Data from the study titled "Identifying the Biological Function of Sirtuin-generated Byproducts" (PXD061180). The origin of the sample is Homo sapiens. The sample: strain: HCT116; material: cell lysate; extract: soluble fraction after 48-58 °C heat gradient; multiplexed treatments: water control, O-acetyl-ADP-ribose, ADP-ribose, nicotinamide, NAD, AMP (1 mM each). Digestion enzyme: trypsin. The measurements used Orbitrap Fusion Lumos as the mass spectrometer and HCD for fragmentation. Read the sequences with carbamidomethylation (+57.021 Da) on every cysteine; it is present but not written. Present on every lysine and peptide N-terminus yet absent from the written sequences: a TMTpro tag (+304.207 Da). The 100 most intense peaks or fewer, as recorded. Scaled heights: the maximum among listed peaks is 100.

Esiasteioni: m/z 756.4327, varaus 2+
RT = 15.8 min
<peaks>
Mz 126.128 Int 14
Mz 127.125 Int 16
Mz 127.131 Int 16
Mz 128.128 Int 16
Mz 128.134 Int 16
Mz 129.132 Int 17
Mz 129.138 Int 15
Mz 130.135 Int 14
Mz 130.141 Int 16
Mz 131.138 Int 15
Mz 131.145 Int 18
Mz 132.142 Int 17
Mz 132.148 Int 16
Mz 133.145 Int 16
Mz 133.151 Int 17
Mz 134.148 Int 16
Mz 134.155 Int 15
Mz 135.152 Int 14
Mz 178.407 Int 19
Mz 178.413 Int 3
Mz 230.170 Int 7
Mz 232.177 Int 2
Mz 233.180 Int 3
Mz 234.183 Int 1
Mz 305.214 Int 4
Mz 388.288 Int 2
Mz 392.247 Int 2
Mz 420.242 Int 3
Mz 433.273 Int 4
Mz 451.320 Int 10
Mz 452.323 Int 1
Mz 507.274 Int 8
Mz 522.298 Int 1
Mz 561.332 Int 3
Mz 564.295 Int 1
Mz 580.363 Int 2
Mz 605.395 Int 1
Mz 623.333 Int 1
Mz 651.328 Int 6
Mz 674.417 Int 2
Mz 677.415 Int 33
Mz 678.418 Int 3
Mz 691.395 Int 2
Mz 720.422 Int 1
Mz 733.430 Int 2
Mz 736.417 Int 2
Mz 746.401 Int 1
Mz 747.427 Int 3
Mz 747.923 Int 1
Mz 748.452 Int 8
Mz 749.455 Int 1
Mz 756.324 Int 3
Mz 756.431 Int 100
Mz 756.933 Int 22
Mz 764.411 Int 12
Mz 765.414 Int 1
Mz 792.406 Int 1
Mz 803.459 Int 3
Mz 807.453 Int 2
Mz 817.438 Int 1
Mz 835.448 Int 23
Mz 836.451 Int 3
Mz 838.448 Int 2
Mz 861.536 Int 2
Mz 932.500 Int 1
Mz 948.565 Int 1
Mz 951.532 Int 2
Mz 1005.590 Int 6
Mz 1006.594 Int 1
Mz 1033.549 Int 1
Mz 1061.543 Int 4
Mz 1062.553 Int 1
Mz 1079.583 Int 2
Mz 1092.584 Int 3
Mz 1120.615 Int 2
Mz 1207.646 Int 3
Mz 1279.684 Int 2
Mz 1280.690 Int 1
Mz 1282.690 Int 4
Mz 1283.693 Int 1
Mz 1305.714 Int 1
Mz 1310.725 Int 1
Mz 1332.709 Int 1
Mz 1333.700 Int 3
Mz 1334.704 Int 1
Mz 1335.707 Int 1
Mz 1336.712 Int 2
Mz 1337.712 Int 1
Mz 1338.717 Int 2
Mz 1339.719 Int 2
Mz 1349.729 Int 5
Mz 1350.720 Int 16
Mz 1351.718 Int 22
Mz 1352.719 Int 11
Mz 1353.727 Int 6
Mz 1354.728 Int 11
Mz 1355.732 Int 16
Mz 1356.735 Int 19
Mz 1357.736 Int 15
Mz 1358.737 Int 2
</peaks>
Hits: {"SDGSLAPEK": "99%"}
Mods: only the fixed ones
Elemental formula: C53[13C]14H112N12[15N]4O22
Calculated monoisotopic mass: 1510.8488 Da
Precursor mass error: +1.3 ppm
Share of listed intensity explained: 72%
Bonds covered: 8 of 8
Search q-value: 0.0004
Protein: N-acetylgalactosamine kinase (GALK2, Q01415)
Location: 432-440
Order not fixed by the main ion series: none
Peak labels:
451.320  y1
580.363  y2
677.415  y3
748.452  y4
861.536  y5
948.565  y6
1005.590  y7
1120.615  y8
392.247  b1
507.274  b2
564.295  b3
651.328  b4
764.411  b5
835.448  b6
932.500  b7
1061.543  b8
746.401  b5-H2O
817.438  b6-H2O
623.333  a4
736.417  a5
807.453  a6
1033.549  a8
747.427  prec-H2O++
756.431  prec++
305.214  intact tag
126.128  reporter
127.125  reporter
127.131  reporter
128.128  reporter
128.134  reporter
129.132  reporter
129.138  reporter
130.135  reporter
130.141  reporter
131.138  reporter
131.145  reporter
132.142  reporter
132.148  reporter
133.145  reporter
133.151  reporter
134.148  reporter
134.155  reporter
135.152  reporter
452.323  y1 M+1
678.418  y3 M+1
747.923  prec-H2O++ M+1
749.455  y4 M+1
756.933  prec++ M+1
765.414  b5 M+1
836.451  b6 M+1
1006.594  y7 M+1
1062.553  b8 M+1